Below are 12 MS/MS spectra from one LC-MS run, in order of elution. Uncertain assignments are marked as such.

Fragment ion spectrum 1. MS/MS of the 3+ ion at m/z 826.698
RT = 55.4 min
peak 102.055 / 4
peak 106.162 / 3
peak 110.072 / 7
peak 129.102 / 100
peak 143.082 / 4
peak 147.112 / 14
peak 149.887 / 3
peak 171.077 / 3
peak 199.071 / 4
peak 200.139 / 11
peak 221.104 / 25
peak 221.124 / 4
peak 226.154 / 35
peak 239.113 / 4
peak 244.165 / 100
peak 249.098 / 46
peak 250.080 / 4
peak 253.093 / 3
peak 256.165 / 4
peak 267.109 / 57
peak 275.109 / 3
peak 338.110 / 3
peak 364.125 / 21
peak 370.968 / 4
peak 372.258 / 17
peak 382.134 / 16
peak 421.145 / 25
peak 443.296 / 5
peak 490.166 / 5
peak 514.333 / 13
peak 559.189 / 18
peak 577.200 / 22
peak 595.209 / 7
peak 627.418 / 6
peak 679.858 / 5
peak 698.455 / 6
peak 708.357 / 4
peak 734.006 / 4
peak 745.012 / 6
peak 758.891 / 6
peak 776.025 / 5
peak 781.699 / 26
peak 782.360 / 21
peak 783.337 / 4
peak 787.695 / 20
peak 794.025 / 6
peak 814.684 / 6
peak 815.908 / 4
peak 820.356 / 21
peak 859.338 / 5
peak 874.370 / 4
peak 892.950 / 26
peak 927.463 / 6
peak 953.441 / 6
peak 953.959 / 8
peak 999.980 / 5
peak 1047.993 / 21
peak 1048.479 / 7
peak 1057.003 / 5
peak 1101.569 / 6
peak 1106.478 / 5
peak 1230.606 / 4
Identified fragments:
* 102.055 = a1
* 110.072 = imm. H
* 129.102 = y1-18
* 143.082 = AA internal
* 147.112 = y1
* 200.139 = AK internal
* 226.154 = y2-18
* 239.113 = a2
* 244.165 = y2
* 249.098 = b2-18
* 253.093 = HD internal
* 256.165 = ALA internal
* 267.109 = b2
* 364.125 = b3-18
* 372.258 = y3
* 382.134 = b3
* 421.145 = b4-18
* 443.296 = y4
* 514.333 = y5
* 595.209 = b6-98
* 627.418 = y6
* 679.858 = y12^2+
* 698.455 = y7
* 758.891 = y14^2+
* 815.908 = y15^2+
* 820.356 = parent-18^3+
* 892.950 = y17^2+
* 927.463 = y18-98^2+
* 1048.479 = y20^2+
* 1057.003 = y21-98^2+
* 1101.569 = y10
* 1230.606 = y11
Match: EHDGSS(+79.97)PGNTGKENC(+57.02)EALAAKPK as its M+1 isotope (highly likely)
Formula: C97H158N31O41PS; From protein: Zinc finger and BTB domain-containing protein 38 (ZBTB38, Q8NAP3)

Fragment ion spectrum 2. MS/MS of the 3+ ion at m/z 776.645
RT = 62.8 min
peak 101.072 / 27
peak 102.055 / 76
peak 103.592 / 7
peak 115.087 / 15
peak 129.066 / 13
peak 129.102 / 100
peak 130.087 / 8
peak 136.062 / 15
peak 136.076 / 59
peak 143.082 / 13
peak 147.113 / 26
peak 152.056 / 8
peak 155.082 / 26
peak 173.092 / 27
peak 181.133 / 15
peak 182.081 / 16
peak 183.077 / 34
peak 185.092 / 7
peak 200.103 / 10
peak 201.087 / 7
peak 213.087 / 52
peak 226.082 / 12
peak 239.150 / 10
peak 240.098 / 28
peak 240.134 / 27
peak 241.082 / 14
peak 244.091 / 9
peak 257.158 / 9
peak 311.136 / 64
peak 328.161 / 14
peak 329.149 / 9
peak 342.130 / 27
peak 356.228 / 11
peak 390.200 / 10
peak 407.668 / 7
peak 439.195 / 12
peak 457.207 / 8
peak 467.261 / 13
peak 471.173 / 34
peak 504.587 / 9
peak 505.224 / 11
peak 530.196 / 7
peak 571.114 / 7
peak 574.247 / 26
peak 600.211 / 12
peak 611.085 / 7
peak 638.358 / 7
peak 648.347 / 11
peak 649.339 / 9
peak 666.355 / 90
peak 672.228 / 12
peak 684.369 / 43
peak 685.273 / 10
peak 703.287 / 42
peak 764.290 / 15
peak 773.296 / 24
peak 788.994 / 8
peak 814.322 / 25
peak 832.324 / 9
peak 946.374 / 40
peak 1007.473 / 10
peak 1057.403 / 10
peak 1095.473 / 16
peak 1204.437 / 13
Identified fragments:
* 101.072 = imm. Q
* 102.055 = a1
* 129.102 = y1-18
* 130.087 = y1-17
* 147.113 = y1
* 173.092 = a2
* 183.077 = b2-18
* 185.092 = PD-28 internal
* 200.103 = AQ internal
* 201.087 = b2
* 213.087 = PD internal
* 226.082 = EN-18 internal
* 244.091 = EN internal
* 311.136 = b3-18
* 328.161 = AQQ internal
* 329.149 = b3
* 342.130 = PDE internal
* 356.228 = QKV internal
* 390.200 = y3
* 439.195 = b4-18
* 457.207 = b4
* 471.173 = PDEE internal
* 505.224 = y4
* 574.247 = y5-98
* 666.355 = b6-18
* 672.228 = y5
* 684.369 = b6
* 703.287 = y6-98
* 773.296 = y13-98^2+
* 832.324 = y7-98
* 946.374 = y8-98
* 1007.473 = b9-18
* 1204.437 = y10-98
Match: EAQQKVPDEEENEES(+79.97)DNEK as its M+1 isotope (almost certain)
Formula: C89H140N25O46P; From protein: DNA topoisomerase 2-alpha (TOP2A, P11388)

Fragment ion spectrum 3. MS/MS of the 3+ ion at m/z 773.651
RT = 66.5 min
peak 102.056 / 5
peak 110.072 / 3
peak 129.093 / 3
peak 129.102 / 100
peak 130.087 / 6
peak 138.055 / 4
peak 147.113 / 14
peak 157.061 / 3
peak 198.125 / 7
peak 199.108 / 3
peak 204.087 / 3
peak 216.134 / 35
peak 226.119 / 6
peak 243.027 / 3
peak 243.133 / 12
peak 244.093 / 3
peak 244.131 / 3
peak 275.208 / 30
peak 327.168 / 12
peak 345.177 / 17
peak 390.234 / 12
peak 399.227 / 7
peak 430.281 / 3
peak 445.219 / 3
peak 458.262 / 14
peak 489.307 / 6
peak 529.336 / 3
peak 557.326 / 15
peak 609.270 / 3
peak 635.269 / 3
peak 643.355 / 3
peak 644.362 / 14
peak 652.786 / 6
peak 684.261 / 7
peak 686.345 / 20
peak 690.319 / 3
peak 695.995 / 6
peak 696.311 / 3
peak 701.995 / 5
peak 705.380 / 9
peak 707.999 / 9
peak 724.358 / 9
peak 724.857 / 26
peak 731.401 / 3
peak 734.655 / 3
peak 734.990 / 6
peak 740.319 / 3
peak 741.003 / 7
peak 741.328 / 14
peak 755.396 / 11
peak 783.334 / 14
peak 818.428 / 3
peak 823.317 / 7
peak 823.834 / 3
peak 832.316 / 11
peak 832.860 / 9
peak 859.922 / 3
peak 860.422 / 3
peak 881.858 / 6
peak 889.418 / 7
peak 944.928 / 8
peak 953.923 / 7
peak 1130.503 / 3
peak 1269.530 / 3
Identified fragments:
* 102.056 = imm. E
* 129.102 = y1-18
* 130.087 = y1-17
* 147.113 = y1
* 198.125 = b2-18
* 199.108 = b2-17
* 216.134 = b2
* 275.208 = y2
* 327.168 = b3-18
* 345.177 = b3
* 390.234 = y3
* 445.219 = y8-98^2+
* 458.262 = b4
* 489.307 = y4
* 529.336 = a5
* 557.326 = b5
* 644.362 = b6
* 705.380 = y6
* 731.401 = b7
* 818.428 = b8
* 832.316 = y16-98^2+
* 881.858 = y17-98^2+
* 889.418 = y8-98
Match: SKELVSSSSS(+79.97)GSDS(+79.97)DSEVDKK as its M+1 isotope (less likely); SKELVSSSS(+79.97)SGSDS(+79.97)DSEVDKK as its M+1 isotope (less likely); SKELVSSSSSGS(+79.97)DS(+79.97)DSEVDKK as its M+1 isotope (less likely)
From protein: Activated RNA polymerase II transcriptional coactivator p15 (SUB1, P53999)

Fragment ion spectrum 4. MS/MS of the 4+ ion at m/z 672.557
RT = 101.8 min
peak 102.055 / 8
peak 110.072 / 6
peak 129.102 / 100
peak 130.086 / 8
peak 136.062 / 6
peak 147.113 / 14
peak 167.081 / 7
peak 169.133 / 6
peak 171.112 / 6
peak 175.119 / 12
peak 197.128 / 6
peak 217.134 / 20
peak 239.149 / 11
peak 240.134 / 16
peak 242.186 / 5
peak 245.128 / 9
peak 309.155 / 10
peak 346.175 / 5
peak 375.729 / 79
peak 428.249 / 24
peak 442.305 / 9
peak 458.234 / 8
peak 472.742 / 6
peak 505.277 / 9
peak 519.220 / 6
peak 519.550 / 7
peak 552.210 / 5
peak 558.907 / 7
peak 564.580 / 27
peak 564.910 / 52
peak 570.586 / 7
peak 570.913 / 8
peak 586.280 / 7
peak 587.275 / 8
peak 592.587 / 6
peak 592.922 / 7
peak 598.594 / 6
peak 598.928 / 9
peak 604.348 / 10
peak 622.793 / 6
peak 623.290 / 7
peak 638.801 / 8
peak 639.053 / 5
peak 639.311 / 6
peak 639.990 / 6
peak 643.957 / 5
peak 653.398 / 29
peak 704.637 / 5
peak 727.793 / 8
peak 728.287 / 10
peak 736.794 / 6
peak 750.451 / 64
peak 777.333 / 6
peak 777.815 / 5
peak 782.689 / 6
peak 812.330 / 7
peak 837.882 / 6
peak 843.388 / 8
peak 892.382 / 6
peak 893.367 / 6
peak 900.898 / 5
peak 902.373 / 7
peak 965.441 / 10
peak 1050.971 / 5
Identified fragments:
* 102.055 = imm. E
* 110.072 = imm. H
* 129.102 = y1-18
* 130.086 = y1-17
* 147.113 = y1
* 239.149 = b2-18
* 240.134 = b2-17
* 309.155 = PPN internal
* 375.729 = y7^2+
* 442.305 = y4
* 458.234 = b4
* 505.277 = PPNPV internal
* 604.348 = PPNPVV internal
* 653.398 = y6
* 727.793 = b13-98^2+
* 750.451 = y7
* 777.333 = b14-98^2+
Match: QKSNS(+79.97)QSDSHDEEVSPTPPNPVVK as its M+1 isotope (less likely); QKSNSQS(+79.97)DSHDEEVSPTPPNPVVK as its M+1 isotope (less likely); QKSNSQSDS(+79.97)HDEEVSPTPPNPVVK as its M+1 isotope (less likely); QKSNSQSDSHDEEVS(+79.97)PTPPNPVVK as its M+1 isotope (less likely)
From protein: cAMP-dependent protein kinase type I-beta regulatory subunit (PRKAR1B, P31321)

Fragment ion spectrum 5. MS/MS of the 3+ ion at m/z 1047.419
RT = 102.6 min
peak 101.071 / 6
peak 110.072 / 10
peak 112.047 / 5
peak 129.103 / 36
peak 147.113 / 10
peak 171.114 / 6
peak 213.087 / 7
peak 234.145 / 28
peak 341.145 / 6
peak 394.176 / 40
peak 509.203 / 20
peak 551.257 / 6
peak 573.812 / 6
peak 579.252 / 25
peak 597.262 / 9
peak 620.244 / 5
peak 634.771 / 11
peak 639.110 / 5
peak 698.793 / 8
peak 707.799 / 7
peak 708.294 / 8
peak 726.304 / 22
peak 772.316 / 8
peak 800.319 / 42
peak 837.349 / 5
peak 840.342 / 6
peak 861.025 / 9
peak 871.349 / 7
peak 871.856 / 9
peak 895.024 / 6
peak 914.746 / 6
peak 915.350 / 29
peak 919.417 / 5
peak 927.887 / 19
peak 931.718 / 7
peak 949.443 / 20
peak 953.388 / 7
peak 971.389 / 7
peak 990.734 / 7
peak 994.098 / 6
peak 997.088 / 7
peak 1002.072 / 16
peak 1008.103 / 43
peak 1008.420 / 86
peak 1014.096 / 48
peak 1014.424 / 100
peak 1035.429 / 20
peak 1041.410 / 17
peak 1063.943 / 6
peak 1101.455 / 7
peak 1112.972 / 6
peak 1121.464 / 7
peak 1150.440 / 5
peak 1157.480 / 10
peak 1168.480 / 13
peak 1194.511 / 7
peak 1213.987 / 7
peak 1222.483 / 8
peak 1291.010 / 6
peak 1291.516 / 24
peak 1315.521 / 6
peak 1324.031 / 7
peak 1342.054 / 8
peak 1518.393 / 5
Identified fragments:
* 101.071 = imm. Q
* 110.072 = imm. H
* 129.103 = y1-18
* 147.113 = y1
* 213.087 = b2-18
* 234.145 = y2
* 341.145 = b3-18
* 394.176 = y3
* 509.203 = y4
* 579.252 = y9^2+
* 597.262 = b5
* 698.793 = y11-18^2+
* 707.799 = y11^2+
* 708.294 = b6-18
* 726.304 = b6
* 772.316 = y12^2+
* 800.319 = y6
* 840.342 = b7
* 871.349 = y14-98^2+
* 871.856 = y14-98^2+ isotope
* 915.350 = y7
* 927.887 = y15-98^2+
* 971.389 = b8
* 1014.096 = parent-98^3+
* 1014.424 = parent-98^3+ isotope
* 1157.480 = y9
* 1315.521 = b21^2+
Match: ETQTHENMSQLS(+79.97)EEEQNKDYQDC(+57.02)SK as its M+2 isotope (almost certain)
Formula: C121H189N36O56PS2; From protein: Kanadaptin (SLC4A1AP, Q9BWU0)

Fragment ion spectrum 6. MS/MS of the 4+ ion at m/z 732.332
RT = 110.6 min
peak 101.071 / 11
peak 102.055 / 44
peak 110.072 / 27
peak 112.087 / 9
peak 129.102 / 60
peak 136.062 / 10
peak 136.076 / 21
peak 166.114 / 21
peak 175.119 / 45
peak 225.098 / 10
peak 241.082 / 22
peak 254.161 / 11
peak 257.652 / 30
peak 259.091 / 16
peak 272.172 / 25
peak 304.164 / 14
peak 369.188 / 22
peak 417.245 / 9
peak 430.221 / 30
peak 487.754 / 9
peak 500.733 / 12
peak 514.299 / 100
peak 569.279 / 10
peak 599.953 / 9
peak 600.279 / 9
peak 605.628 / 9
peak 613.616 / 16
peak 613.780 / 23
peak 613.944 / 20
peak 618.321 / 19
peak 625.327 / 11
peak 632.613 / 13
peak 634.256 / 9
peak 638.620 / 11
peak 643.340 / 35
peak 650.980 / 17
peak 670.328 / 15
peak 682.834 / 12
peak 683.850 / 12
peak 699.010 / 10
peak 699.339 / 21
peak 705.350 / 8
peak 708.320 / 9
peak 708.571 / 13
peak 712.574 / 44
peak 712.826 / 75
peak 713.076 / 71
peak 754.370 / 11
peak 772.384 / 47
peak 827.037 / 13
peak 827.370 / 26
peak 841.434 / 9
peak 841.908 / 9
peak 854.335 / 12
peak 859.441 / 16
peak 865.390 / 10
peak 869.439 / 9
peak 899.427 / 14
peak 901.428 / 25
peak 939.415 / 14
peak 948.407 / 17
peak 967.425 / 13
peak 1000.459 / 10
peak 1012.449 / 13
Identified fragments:
* 101.071 = imm. Q
* 102.055 = imm. E
* 112.087 = imm. R-17
* 175.119 = y1
* 257.652 = y4^2+
* 304.164 = y2
* 417.245 = y3
* 430.221 = b8^2+
* 514.299 = y4
* 625.327 = y5-18
* 632.613 = b17^3+
* 643.340 = y5
* 754.370 = y6-18
* 772.384 = y6
* 841.908 = b16-98^2+
* 859.441 = b8
* 899.427 = b17-98^2+
* 901.428 = y7
* 939.415 = b17-18^2+
* 948.407 = b17^2+
* 1012.449 = b18^2+
Match: KVSM(+15.99)GKPDPLRDS(+79.97)GTDDQEEEPLER as its M+2 isotope (about even); KVSM(+15.99)GKPDPLRDSGT(+79.97)DDQEEEPLER as its M+2 isotope (less likely)
From protein: Ribonuclease H2 subunit C (RNASEH2C, Q8TDP1)

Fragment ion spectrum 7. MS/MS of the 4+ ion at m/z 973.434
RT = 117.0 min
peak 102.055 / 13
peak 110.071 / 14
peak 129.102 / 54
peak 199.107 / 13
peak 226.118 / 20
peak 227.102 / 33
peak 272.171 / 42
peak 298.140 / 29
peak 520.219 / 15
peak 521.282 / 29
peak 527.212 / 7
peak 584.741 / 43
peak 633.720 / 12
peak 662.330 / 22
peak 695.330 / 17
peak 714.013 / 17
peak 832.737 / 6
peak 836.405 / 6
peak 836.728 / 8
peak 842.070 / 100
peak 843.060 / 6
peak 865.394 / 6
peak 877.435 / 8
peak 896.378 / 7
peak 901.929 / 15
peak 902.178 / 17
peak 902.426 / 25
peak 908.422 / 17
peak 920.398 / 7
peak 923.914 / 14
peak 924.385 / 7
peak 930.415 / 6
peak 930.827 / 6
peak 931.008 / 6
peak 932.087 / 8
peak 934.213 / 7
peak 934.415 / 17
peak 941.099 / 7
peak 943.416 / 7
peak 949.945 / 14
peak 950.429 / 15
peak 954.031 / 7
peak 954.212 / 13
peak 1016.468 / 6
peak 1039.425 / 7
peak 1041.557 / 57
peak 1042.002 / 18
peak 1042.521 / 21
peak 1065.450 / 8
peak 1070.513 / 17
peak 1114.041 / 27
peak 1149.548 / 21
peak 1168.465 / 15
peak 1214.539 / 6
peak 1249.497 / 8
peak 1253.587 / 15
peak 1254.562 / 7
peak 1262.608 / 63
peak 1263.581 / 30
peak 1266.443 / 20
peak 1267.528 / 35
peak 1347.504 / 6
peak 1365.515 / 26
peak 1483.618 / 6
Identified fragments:
* 102.055 = imm. E
* 129.102 = y1-18
* 199.107 = PT internal
* 226.118 = PQ internal
* 227.102 = PE internal
* 298.140 = b6-17^2+
* 520.219 = b10-98^2+
* 521.282 = y10^2+
* 584.741 = b11-98^2+
* 633.720 = b11^2+
* 662.330 = y6
* 714.013 = y20^3+
* 842.070 = y24^3+
* 1039.425 = b10-98
* 1041.557 = y10
* 1042.002 = y19^2+
* 1070.513 = y20^2+
* 1114.041 = y21^2+
* 1149.548 = y22^2+
* 1168.465 = b11-98
* 1253.587 = y24-18^2+
* 1262.608 = y24^2+
* 1266.443 = b11
* 1267.528 = b12-98
* 1347.504 = b12-18
* 1365.515 = b12
Match: KPAEEGNDS(+79.97)EEVPEASGPQNDGKELC(+57.02)PPGKPTTSEK as its M+2 isotope (highly likely)
Formula: C157H251N44O67PS; From protein: Protein SSX2 (SSX2, Q16385)

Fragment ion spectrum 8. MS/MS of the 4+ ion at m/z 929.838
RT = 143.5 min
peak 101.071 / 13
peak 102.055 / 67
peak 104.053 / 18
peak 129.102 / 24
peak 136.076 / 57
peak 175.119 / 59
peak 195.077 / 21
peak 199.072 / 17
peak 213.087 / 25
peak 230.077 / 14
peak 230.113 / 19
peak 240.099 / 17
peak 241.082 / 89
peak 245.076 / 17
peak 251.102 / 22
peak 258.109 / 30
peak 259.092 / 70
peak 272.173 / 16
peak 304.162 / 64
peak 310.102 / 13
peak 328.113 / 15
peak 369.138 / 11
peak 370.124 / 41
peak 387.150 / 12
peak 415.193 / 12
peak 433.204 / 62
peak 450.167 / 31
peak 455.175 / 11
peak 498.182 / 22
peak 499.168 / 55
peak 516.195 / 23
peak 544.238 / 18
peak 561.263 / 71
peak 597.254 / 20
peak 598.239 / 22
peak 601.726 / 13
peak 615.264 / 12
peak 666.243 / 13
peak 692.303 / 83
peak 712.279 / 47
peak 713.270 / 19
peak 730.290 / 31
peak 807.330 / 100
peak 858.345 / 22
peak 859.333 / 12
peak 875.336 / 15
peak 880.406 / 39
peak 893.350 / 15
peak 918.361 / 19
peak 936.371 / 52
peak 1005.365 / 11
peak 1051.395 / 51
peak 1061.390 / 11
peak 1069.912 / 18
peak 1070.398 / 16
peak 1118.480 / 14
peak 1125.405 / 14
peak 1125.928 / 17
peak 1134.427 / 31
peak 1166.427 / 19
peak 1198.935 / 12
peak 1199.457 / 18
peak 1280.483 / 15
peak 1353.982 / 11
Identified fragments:
* 101.071 = a1
* 102.055 = imm. E
* 104.053 = imm. M
* 136.076 = imm. Y
* 175.119 = y1
* 230.077 = ND internal
* 230.113 = a2
* 240.099 = b2-18
* 241.082 = b2-17
* 245.076 = DE internal
* 258.109 = b2
* 259.092 = EE internal
* 304.162 = y2
* 369.138 = b3-18
* 370.124 = b3-17
* 387.150 = b3
* 415.193 = y3-18
* 433.204 = y3
* 498.182 = b4-18
* 499.168 = b4-17
* 516.195 = b4
* 544.238 = y4-17
* 561.263 = y4
* 597.254 = b5-18
* 598.239 = b5-17
* 615.264 = b5
* 692.303 = y5
* 712.279 = b6-18
* 713.270 = b6-17
* 730.290 = b6
* 807.330 = y6
* 875.336 = b7-18
* 893.350 = b7
* 918.361 = y7-18
* 936.371 = y7
* 1005.365 = b8-17
* 1051.395 = y8
* 1061.390 = y17-17^2+
* 1069.912 = y17^2+
* 1134.427 = y18^2+
* 1166.427 = y9
Match: QEEEVDYES(+79.97)EEEEEREGEENDDEDMQEER as its M+2 isotope (almost certain)
Formula: C141H209N38O76PS; From protein: DNA-directed RNA polymerase I subunit RPA1 (POLR1A, O95602)

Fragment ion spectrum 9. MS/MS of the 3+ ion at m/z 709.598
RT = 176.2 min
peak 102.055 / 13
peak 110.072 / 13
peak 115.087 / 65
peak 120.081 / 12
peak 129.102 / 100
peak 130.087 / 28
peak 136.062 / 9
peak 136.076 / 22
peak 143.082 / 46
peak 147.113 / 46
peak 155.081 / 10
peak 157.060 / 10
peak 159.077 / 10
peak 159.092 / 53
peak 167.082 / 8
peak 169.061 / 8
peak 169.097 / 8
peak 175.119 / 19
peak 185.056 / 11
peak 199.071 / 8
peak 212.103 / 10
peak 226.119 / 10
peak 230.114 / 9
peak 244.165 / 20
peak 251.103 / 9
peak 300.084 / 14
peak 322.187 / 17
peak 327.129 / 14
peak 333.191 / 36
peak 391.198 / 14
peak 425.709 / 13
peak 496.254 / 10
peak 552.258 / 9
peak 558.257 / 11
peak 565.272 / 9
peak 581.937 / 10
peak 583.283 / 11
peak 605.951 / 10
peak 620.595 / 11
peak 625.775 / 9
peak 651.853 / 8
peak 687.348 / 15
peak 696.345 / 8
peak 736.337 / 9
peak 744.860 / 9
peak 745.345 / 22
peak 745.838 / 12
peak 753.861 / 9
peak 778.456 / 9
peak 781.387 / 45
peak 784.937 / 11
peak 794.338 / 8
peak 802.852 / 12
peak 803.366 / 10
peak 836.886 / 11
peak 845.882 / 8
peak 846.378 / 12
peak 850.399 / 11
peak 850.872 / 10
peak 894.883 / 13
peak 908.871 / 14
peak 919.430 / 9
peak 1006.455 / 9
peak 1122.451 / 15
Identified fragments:
* 115.087 = a2
* 129.102 = y1-18
* 130.087 = y1-17
* 136.076 = imm. Y
* 143.082 = b2
* 147.113 = y1
* 159.092 = imm. W
* 212.103 = b3-98
* 251.103 = SY internal
* 327.129 = b4-98
* 333.191 = y2
* 391.198 = y6^2+
* 425.709 = y7-98^2+
* 496.254 = y3
* 565.272 = y4-18
* 583.283 = y4
* 625.775 = y10^2+
* 745.345 = y13-98^2+
* 781.387 = y6
* 802.852 = y14-98^2+
* 1122.451 = y9
Match: AAS(+79.97)DDGS(+79.97)LKSSS(+79.97)PTSYWK (highly likely)
Formula: C81H126N21O40P3; From protein: Unconventional myosin-XVIIIa (MYO18A, Q92614)

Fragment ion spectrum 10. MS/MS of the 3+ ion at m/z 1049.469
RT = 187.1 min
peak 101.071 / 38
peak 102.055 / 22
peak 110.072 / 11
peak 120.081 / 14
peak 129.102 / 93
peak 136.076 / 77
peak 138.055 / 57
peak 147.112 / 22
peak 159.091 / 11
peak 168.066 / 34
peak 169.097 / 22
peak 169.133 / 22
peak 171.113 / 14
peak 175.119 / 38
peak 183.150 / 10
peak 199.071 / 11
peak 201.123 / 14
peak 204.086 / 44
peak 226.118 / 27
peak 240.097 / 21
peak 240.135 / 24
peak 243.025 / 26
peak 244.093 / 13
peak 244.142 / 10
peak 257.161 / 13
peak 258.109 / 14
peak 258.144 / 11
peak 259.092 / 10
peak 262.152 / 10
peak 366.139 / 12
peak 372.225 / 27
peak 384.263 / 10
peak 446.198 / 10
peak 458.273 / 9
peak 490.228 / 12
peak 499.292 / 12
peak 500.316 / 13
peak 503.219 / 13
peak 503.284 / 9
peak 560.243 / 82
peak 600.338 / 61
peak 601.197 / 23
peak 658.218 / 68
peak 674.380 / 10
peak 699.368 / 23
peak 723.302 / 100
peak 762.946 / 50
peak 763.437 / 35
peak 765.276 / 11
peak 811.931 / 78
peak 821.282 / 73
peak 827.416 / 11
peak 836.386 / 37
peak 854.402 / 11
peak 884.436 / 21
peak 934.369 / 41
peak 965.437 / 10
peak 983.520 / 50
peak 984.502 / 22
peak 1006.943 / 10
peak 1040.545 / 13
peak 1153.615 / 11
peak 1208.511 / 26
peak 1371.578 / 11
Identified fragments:
* 101.071 = imm. Q
* 102.055 = imm. E
* 136.076 = imm. Y
* 171.113 = GL internal
* 175.119 = y1
* 240.097 = QE-18 internal
* 244.093 = DQ internal
* 244.142 = y2-18
* 258.109 = QE internal
* 262.152 = y2
* 384.263 = b4
* 446.198 = y4-98
* 499.292 = b5
* 503.219 = y5-98
* 560.243 = y6-98
* 601.197 = y5
* 658.218 = y6
* 699.368 = b7
* 723.302 = y7-98
* 821.282 = y7
* 827.416 = b8
* 836.386 = y8-98
* 884.436 = b9
* 934.369 = y8
* 965.437 = y9-98
* 983.520 = b10
* 1040.545 = b11
* 1153.615 = b12
* 1208.511 = y11-98
* 1371.578 = y12-98
Match: KAALDEAQGVGLDSTGYYDQEIYGGS(+79.97)DSR as its M+1 isotope (more likely than not); KAALDEAQGVGLDSTGYYDQEIYGGSDS(+79.97)R as its M+1 isotope (less likely)
From protein: Splicing factor 3B subunit 1 (SF3B1, O75533)

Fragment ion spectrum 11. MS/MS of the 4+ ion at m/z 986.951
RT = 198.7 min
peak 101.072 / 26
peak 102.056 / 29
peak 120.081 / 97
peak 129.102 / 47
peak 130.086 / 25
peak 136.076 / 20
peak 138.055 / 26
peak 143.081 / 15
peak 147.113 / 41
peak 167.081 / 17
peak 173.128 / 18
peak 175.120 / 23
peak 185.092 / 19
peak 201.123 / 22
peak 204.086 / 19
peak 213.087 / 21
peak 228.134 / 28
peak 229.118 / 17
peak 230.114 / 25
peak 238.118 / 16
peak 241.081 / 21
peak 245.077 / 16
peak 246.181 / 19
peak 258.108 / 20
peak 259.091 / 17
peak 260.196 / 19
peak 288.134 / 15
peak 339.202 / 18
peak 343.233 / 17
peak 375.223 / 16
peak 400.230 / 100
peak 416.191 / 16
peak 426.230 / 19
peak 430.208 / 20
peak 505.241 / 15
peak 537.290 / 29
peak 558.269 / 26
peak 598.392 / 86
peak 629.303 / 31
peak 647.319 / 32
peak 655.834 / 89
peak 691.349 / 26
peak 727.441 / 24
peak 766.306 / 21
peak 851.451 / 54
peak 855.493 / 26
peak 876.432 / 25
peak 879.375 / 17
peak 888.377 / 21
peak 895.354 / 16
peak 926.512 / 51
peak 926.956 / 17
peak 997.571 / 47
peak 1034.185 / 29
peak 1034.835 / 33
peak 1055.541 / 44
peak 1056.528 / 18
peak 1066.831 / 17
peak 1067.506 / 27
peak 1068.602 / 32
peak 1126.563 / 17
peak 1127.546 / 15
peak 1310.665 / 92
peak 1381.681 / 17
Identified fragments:
* 101.072 = imm. Q
* 102.056 = imm. E
* 120.081 = imm. F
* 143.081 = b2
* 175.120 = y1
* 400.230 = y4
* 426.230 = y9^2+
* 430.208 = b5-98
* 537.290 = y5
* 558.269 = b6-98
* 629.303 = b7-98
* 647.319 = y14-17^2+
* 655.834 = y14^2+
* 691.349 = y15^2+
* 851.451 = y9
* 1055.541 = y11
* 1126.563 = y12
* 1310.665 = y14
* 1381.681 = y15
Match: AAFGT(+79.97)QAPDPGSTES(+79.97)LQEKPM(+15.99)EIAPSAGFGGSLHPGAR as its M+2 isotope (less likely); AAFGT(+79.97)QAPDPGS(+79.97)TESLQEKPM(+15.99)EIAPSAGFGGSLHPGAR as its M+2 isotope (less likely); AAFGTQAPDPGS(+79.97)TES(+79.97)LQEKPM(+15.99)EIAPSAGFGGSLHPGAR as its M+2 isotope (less likely); AAFGT(+79.97)QAPDPGST(+79.97)ESLQEKPM(+15.99)EIAPSAGFGGSLHPGAR as its M+2 isotope (less likely)

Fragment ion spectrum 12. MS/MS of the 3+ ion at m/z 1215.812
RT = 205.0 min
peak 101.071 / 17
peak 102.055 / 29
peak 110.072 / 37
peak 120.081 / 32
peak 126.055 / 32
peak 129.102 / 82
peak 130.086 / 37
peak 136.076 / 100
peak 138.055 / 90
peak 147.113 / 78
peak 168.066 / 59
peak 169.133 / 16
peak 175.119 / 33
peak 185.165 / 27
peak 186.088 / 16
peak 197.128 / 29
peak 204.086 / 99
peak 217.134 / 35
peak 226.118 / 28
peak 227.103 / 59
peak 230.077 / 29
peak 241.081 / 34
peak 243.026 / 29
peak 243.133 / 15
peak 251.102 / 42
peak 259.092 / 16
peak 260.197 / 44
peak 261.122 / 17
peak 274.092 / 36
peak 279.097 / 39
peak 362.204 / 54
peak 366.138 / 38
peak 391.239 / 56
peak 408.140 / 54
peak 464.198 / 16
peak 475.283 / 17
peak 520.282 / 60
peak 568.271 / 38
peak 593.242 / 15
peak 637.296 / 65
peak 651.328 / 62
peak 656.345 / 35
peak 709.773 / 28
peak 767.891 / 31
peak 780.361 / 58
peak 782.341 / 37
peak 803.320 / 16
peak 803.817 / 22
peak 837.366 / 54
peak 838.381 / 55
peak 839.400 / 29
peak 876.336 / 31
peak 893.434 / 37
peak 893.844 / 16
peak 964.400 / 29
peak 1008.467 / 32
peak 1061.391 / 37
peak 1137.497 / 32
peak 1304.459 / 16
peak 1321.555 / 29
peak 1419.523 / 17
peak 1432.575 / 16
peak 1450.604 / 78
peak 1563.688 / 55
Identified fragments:
* 102.055 = imm. E
* 110.072 = imm. H
* 129.102 = y1-18
* 130.086 = y1-17
* 136.076 = imm. Y
* 147.113 = y1
* 230.077 = ND internal
* 243.133 = IE internal
* 251.102 = SY internal
* 260.197 = y2
* 391.239 = y3
* 520.282 = y4
* 568.271 = b5
* 637.296 = b6-98
* 651.328 = y5
* 709.773 = b12^2+
* 780.361 = y6
* 782.341 = y13-98^2+
* 893.434 = y7
* 893.844 = b16-98^2+
* 1008.467 = y8
* 1061.391 = b9
* 1137.497 = y9
* 1304.459 = b11
* 1321.555 = y11-98
* 1419.523 = y11
* 1450.604 = y12-98
* 1563.688 = y13-98
Match: STEHLS(+79.97)PNDNENDTSYVIES(+79.97)DEDLEMEMLK as its M+1 isotope (highly likely)
Formula: C143H224N36O67P2S2; From protein: Bifunctional 3'-5' exonuclease/ATP-dependent helicase WRN (WRN, Q14191)

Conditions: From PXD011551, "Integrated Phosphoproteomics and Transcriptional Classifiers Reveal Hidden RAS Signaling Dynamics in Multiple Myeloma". In terms of species, the sample is from Homo sapiens. Sample conditions: health: multiple myeloma; strain: AMO-1; extract: phosphopeptide enrichment (Fe3+-IMAC). The protein sample was treated with trypsin for digestion. Instrument used: Q Exactive Plus. Fragmentation used: HCD.